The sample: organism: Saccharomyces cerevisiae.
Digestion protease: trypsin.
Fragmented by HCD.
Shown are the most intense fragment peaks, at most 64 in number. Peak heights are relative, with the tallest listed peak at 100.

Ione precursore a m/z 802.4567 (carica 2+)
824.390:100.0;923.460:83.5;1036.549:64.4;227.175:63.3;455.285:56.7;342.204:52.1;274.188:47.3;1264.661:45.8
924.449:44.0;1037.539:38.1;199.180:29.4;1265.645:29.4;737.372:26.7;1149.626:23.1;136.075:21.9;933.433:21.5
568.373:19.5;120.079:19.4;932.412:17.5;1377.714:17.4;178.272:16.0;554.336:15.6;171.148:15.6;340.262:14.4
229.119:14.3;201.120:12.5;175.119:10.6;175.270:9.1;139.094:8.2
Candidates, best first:
#1 LLIDLLVSNYADVR: very strong, 99%
Matched intensity: 74%; Bond coverage: 9 of 13; Observed mass: 1602.899 Da; Stretches of unproven order: N9-D12
Fragment annotation: 824.39 is y7; 923.46 is y8; 1036.55 is y9; 227.18 is b2; 455.29 is b4; 342.20 is internal-LID; 274.19 is y2; 1264.66 is y11; 199.18 is a2; 737.37 is y6; 1149.63 is y10; 136.08 is imm. Y; 568.37 is b5; 1377.71 is y12; 340.26 is b3; 229.12 is internal-ID; 175.12 is y1